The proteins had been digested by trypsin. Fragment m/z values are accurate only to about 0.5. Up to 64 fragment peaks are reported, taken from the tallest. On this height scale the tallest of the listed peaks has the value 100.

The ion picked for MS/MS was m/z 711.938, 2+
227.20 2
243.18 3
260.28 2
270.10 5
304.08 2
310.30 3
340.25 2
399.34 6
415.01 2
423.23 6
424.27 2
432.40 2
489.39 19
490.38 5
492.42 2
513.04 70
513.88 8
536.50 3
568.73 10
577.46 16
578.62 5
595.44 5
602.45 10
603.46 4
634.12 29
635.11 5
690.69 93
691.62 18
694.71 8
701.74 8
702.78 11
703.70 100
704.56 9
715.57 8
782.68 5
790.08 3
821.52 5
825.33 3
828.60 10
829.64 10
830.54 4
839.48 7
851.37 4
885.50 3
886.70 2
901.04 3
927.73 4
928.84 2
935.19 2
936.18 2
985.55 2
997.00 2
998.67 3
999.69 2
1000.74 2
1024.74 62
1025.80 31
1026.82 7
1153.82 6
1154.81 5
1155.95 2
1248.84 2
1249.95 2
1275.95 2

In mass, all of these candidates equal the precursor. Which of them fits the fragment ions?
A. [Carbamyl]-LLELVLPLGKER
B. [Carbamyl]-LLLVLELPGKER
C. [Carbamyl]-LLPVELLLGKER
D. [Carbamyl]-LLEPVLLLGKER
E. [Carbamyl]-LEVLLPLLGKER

D = [Carbamyl]-LLEPVLLLGKER. Tally of matched b and y ions: 13 for A, 11 for B, 14 for C, 18 for D and 8 for E.

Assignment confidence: 0.85
Annotation: {"b(3)+": 399.34, "y(3)+": 432.40, "y(4)+": 489.39, "y(4)+ isotope": 490.38, "y(9)++": 513.04, "y(10)-H2O++": 568.73, "b(5)-H2O+": 577.46, "b(5)-H2O+ isotope": 578.62, "b(5)+": 595.44, "y(5)+": 602.45, "y(5)+ isotope": 603.46, "y(11)++": 634.12, "precursor-H2O++": 702.78, "y(6)+": 715.57, "b(7)+": 821.52, "y(7)+": 828.60, "y(8)+": 927.73, "y(8)+ isotope": 928.84, "y(9)+": 1024.74, "y(9)+ isotope": 1025.80, "y(10)+": 1153.82, "y(10)+ isotope": 1154.81}